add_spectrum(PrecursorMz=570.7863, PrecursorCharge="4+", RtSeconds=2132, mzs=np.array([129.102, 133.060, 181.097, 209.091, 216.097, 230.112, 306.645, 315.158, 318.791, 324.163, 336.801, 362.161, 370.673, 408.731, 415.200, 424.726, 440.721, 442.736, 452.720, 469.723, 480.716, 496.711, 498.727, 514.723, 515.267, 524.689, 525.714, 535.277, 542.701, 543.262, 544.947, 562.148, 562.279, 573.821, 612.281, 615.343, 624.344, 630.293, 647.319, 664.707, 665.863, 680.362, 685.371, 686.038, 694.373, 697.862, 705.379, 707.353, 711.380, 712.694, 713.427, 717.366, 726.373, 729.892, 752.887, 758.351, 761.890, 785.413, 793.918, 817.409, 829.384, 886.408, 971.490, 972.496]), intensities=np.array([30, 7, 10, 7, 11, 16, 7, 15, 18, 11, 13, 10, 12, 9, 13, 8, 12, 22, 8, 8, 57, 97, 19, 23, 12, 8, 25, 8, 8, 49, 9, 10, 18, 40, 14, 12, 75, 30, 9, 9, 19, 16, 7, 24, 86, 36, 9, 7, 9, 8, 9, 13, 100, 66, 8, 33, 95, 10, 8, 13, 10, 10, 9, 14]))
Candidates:
- GSNRGASQAGM[Oxidation]TGYGRPRQIIS - fairly high
Modified residues: oxidation on M11
Molecular formula: C92H154N34O32S
Calculated mass: 2279.1189 Da
Error: -1.2 ppm
Species: Homo sapiens
Fragment assignments:
726.373,y13^2+
761.890,y14^2+
694.373,y13-CH4SO^2+
624.344,y11^2+
729.892,y14-CH4SO^2+
543.262,b6
573.821,y10^2+
697.862,y12^2+
758.351,b8
630.293,b7
665.863,y12-CH4SO^2+
612.281,b7-H2O
415.200,b4
717.366,y13-H2O^2+
817.409,y15-NH3^2+
615.343,y11-H2O^2+
370.673,b8-H2O^2+
515.267,a6
216.097,internal-SQ
886.408,b10
829.384,b9
713.427,y6
712.694,y20^3+
752.887,y14-H2O^2+
306.645,b7-H2O^2+

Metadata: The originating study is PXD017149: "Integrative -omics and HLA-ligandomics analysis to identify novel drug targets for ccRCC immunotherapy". The sample under study is from Homo sapiens. Recorded for this sample: material: tumor tissue; clinical group: clear cell renal cell carcinoma; extract: HLA class II peptides (Tü39 and L243 immunoprecipitation). The samples were not digested with a protease. Mass spectrometer: LTQ Orbitrap. Fragmentation method: HCD.